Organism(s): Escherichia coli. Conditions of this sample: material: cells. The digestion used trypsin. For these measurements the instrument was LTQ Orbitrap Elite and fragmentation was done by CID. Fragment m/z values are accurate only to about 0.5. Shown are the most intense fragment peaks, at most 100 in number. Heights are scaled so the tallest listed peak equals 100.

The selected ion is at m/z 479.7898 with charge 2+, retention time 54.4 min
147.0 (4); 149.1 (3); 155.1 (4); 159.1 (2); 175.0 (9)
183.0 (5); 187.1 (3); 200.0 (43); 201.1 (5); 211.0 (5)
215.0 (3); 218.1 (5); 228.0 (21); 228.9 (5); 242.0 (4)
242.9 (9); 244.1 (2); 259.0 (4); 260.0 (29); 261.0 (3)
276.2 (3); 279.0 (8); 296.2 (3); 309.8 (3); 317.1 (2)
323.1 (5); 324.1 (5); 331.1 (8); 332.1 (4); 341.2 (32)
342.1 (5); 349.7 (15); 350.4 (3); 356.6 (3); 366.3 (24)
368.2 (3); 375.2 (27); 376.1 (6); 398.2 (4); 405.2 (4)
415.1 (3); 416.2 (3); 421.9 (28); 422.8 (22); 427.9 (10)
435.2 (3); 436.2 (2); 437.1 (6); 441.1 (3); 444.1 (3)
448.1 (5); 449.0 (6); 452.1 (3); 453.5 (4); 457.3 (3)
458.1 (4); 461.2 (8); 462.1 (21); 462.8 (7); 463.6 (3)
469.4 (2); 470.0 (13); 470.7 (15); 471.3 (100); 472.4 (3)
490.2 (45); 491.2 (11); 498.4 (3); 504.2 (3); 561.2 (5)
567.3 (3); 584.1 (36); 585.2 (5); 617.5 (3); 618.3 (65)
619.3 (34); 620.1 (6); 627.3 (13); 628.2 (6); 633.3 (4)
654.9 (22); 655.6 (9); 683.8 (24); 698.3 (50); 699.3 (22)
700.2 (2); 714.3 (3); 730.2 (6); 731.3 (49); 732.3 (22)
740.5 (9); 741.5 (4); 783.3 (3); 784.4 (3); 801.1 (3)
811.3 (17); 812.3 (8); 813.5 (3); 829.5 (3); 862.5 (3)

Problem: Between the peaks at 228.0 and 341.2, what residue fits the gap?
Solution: The residue mass of leucine or isoleucine (L/I) is 113.1, which matches the gap of 113.2.

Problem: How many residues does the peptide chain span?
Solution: Residues: 8.

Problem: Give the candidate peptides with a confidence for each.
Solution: NLLKDVTR
Est. probability: 99%

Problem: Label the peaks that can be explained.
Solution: y(1)+ 175.0, y(3)+ 375.2, y(4)+ 490.2, y(5)+ 618.3, y(6)+ 731.3, y(6)++ 366.3, b(2)+ 228.0, b(3)+ 341.2, b(7)+ 784.4, y(6)-NH3+ 714.3, b(2)-NH3+ 211.0, b(3)-H2O+ 323.1, b(3)-NH3+ 324.1, b(5)-NH3+ 567.3, a(2)+ 200.0, precursor-H2O++ 470.7, y(3)+ isotope 376.1, y(4)+ isotope 491.2, y(5)+ isotope 619.3, y(6)+ isotope 732.3

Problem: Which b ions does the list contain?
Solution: b2, b3 and b7.

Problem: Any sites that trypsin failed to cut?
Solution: Cleavage was missed after K4, for a total of 1.